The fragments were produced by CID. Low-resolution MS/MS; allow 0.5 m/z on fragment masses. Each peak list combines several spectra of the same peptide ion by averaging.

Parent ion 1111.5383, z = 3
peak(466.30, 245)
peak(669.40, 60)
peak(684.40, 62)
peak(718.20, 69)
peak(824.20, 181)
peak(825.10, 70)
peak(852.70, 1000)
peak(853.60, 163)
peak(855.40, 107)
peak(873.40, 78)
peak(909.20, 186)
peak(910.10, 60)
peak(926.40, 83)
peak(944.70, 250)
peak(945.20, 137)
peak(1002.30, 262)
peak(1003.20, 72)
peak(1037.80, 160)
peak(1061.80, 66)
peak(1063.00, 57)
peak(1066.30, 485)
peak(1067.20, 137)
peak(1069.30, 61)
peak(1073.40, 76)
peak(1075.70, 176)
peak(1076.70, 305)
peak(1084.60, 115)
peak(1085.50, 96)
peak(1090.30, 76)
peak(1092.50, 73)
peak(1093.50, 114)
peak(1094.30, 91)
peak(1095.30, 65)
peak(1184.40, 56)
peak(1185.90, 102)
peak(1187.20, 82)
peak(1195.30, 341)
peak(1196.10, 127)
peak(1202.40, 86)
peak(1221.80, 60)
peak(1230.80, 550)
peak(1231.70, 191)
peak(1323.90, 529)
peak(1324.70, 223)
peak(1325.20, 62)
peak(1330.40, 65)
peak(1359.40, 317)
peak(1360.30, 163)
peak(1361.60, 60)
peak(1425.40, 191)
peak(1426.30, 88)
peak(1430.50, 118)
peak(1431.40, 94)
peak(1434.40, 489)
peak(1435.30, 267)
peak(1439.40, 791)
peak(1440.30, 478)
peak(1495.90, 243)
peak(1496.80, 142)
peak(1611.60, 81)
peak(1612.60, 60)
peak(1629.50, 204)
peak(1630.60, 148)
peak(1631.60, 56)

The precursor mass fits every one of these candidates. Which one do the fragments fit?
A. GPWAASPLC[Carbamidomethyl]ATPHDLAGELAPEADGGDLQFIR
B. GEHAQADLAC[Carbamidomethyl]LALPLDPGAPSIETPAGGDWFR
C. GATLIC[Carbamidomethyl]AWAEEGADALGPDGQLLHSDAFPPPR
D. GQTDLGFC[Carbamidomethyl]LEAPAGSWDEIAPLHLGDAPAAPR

Option C.

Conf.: 99%
Annotation: 466.30 y4, 669.40 b7-H2O, 684.40 y6, 852.70 y16++, 855.40 b8-H2O, 873.40 b8, 909.20 y17++, 926.40 b9-H2O, 944.70 y18++, 1002.30 y19++, 1037.80 y20++, 1066.30 y21++, 1073.40 b10, 1092.50 y31+++, 1184.40 b11-H2O, 1195.30 y23++, 1202.40 b11, 1230.80 y24++, 1323.90 y25++, 1325.20 b26++, 1330.40 b13, 1359.40 y26++, 1434.40 b28++ or y13, 1439.40 y27++, 1495.90 y28++, 1611.60 b16-H2O, 1612.60 b16-H2O isotope